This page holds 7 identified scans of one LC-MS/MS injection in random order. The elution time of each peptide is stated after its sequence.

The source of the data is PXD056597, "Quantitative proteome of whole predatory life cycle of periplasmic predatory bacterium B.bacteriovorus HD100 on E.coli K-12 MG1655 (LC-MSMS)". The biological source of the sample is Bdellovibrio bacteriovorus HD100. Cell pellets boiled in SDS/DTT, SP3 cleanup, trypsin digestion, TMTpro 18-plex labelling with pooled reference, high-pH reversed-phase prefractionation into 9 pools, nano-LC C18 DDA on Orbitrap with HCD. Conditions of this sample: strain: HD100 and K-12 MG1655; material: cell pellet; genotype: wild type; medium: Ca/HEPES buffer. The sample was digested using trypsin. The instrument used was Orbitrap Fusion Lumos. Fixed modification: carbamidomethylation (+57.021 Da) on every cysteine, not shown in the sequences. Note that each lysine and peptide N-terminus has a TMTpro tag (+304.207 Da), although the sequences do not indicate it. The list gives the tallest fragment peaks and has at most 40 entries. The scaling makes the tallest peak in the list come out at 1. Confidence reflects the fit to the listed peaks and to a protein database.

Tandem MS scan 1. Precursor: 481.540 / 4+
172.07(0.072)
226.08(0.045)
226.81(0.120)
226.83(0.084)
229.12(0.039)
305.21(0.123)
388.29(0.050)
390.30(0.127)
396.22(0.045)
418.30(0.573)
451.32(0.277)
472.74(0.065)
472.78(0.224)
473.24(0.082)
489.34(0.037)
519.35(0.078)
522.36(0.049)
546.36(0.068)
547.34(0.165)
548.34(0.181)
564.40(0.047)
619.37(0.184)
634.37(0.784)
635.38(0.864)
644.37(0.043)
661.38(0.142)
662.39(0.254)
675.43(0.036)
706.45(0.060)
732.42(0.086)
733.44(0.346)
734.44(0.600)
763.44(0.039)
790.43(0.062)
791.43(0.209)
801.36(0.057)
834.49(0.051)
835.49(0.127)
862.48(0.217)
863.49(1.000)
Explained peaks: 451.32 (y1 +K), 564.40 (y2 +I), 418.30 (b1 +L), 489.34 (b2 +A), 546.36 (b3 +G), 732.42 (b5 +AD), 675.43 (y3-NH3), 390.30 (a1), 305.21 (tag ion)
First choice: LAGADVIDTAQIK (confidence 98%)
tR = 73.2 min

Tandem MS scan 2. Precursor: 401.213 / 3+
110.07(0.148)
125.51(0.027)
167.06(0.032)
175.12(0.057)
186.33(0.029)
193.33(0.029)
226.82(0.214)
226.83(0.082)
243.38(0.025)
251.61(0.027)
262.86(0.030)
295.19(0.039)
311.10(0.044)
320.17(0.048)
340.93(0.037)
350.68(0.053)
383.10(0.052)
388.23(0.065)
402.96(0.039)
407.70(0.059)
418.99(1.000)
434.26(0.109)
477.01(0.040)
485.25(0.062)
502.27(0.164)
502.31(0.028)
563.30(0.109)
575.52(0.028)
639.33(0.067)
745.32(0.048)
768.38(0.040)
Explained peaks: 175.12 (y1 +R), 388.23 (y3 +NV), 502.27 (y4 +N), 639.33 (y5 +H), 320.17 (y5++), 768.38 (y6 +E), 434.26 (b1 +E), 563.30 (b2 +E), 350.68 (b3++ +H), 407.70 (b4++ +N), 485.25 (y4-NH3), 110.07 (imm H)
First choice: EEHNNVR (confidence 99%)
tR = 17.5 min

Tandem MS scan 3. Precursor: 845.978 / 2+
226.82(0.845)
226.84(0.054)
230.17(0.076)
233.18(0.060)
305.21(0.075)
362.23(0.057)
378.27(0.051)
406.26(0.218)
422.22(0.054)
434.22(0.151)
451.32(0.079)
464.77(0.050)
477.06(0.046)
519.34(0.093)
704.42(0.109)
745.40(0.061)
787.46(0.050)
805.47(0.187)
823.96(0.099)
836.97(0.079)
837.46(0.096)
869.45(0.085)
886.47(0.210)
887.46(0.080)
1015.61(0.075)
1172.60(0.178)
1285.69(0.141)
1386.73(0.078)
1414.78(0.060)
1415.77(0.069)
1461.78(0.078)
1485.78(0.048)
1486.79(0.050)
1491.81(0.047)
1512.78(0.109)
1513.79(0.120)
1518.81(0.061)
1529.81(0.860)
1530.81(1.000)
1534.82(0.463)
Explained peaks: 434.22 (y3 +MQR), 886.47 (y7), 1172.60 (y10 +GQT), 1285.69 (y11 +I), 406.26 (b1 +T), 519.34 (b2 +I), 704.42 (b4 +GQ), 805.47 (b5 +T), 1015.61 (b7 +PL), 869.45 (y7-NH3), 787.46 (b5-H2O), 378.27 (a1), 836.97 (prec-H2O++), 837.46 (prec-NH3++), 305.21 (tag ion)
First choice: TIGQTPLIEMQR (confidence 99%)
tR = 67.8 min

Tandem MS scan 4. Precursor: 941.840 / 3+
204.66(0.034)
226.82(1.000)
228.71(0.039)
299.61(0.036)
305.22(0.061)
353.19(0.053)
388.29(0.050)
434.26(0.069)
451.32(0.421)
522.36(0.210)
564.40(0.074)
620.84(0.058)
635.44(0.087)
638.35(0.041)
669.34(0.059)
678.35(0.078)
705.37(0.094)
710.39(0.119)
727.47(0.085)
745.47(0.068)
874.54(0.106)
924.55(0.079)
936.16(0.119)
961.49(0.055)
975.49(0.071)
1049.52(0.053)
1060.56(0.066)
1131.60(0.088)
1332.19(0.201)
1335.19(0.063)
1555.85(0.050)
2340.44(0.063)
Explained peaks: 451.32 (y1 +K), 564.40 (y2 +I), 727.47 (y3 +Y), 874.54 (y4 +F), 1555.85 (y11), 434.26 (b1 +E), 705.37 (b4 +EAA), 961.49 (b6 +QQ), 1060.56 (b7 +V), 1131.60 (b8 +A), 678.35 (b10++ +HS), 975.49 (b16++), 669.34 (b10-H2O++), 936.16 (prec-NH3+++), 305.22 (tag ion)
First choice: EEAAQQVAHSLTGEGHFYIK (confidence 90%)
tR = 72.1 min

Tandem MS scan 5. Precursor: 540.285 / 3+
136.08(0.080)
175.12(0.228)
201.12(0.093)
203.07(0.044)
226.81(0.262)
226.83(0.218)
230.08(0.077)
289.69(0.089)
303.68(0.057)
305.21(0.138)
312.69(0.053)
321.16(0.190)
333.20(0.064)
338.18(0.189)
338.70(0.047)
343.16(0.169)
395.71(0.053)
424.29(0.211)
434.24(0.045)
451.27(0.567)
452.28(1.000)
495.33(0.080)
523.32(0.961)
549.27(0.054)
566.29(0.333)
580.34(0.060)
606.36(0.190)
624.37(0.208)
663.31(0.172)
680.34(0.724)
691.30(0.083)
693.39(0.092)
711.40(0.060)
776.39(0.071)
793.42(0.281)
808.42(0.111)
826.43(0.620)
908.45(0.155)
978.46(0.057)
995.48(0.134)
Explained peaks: 175.12 (y1 +R), 338.18 (y2 +Y), 451.27 (y3 +L), 566.29 (y4 +D), 680.34 (y5 +N), 793.42 (y6 +L), 908.45 (y7 +D), 995.48 (y8 +S), 452.28 (b1 +F), 523.32 (b2 +A), 624.37 (b3 +T), 711.40 (b4 +S), 826.43 (b5 +D), 321.16 (y2-NH3), 434.24 (y3-NH3), 549.27 (y4-NH3), 663.31 (y5-NH3), 776.39 (y6-NH3), 978.46 (y8-NH3), 606.36 (b3-H2O), 693.39 (b4-H2O), 808.42 (b5-H2O), 424.29 (a1), 495.33 (a2), 203.07 (internal SD), 230.08 (internal ND), 343.16 (internal DLN), 136.08 (imm Y), 305.21 (tag ion)
First choice: FATSDLNDLYR (confidence 99%)
tR = 71.8 min

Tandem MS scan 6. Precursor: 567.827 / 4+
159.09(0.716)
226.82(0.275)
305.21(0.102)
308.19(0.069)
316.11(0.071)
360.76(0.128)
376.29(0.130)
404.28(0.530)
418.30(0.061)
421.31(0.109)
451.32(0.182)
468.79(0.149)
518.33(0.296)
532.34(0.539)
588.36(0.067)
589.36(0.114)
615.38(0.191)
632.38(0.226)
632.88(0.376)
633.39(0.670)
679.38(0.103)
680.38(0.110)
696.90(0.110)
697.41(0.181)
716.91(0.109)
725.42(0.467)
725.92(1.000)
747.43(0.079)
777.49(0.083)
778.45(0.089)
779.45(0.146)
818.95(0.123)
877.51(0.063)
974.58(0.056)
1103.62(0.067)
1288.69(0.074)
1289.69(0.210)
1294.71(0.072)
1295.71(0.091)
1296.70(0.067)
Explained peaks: 451.32 (y1 +K), 360.76 (y3++ +IR), 468.79 (y5++ +SE), 518.33 (y6++ +V), 632.38 (y8++ +EV), 696.90 (y9++ +E), 725.42 (y10++ +G), 404.28 (b1 +V), 532.34 (b2 +Q), 633.39 (b3 +T), 615.38 (b3-H2O), 376.29 (a1), 316.11 (internal GEE), 159.09 (imm W), 305.21 (tag ion), 697.41 (y9++ isotope)
First choice: VQTWGEEVVSEIRK (confidence 99%)
tR = 81.4 min

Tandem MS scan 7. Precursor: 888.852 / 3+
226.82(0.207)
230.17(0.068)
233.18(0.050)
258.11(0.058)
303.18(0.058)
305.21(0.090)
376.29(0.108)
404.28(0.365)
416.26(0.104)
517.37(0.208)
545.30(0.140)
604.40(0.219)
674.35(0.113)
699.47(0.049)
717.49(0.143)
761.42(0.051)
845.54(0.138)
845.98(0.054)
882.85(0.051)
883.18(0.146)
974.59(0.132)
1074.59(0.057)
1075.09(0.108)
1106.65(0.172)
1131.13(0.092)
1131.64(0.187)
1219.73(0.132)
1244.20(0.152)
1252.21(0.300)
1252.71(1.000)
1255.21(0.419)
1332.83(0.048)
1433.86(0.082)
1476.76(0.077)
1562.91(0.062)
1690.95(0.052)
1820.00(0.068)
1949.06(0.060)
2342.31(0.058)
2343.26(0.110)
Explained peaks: 303.18 (y2 +QR), 416.26 (y3 +I), 545.30 (y4 +E), 674.35 (y5 +E), 1106.65 (y6 +K), 1219.73 (y7 +I), 1433.86 (y9 +TL), 1562.91 (y10 +E), 1690.95 (y11 +Q), 845.98 (y11++), 1820.00 (y12 +E), 1074.59 (y15++ +SLQ), 1131.13 (y16++ +L), 404.28 (b1 +V), 517.37 (b2 +L), 604.40 (b3 +S), 845.54 (b5 +LQ), 974.59 (b6 +E), 699.47 (b4-H2O), 376.29 (a1), 882.85 (prec-H2O+++), 883.18 (prec-NH3+++), 258.11 (internal QE), 305.21 (tag ion), 1075.09 (y15++ isotope), 1131.64 (y16++ isotope)
First choice: VLSLQEQETLIKEEIQR (confidence 99%)
tR = 83.3 min